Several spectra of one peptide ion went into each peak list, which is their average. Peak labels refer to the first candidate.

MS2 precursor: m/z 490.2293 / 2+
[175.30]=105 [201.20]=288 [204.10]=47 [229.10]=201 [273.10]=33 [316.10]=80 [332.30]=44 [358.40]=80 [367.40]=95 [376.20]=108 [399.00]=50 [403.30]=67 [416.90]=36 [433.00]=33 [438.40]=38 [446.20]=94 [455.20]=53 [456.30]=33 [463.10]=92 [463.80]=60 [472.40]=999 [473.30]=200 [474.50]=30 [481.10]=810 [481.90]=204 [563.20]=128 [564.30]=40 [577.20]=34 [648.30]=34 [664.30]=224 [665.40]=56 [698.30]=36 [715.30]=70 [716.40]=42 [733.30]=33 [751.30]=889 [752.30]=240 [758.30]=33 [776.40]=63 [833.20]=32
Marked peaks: a2 at 201.20, y2 at 204.10, b2 at 229.10, b3 at 316.10, y3 at 332.30, y7^2+ at 376.20, y4 at 403.30, parent-H2O^2+ at 481.10, y5 at 563.20, y5 iso1 at 564.30, b5 at 577.20, b6 at 648.30, y6 at 664.30, y6 iso1 at 665.40, y7-H2O at 733.30, y7 at 751.30, y7 iso1 at 752.30, b7-H2O at 758.30, b7 at 776.40, b8 at 833.20
Suggested sequence: DLSTC(+57.02)AQGK
Assignment confidence: confident
PTMs: carbamidomethylation on C5 | Theoretical neutral mass: 978.4440 Da | Matched intensity: 59% | Residues the ladder does not order: D1-L2

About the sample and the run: Organism of origin: Escherichia coli. Fragment ions were generated by CID. Expect fragment mass errors of up to 0.5 m/z.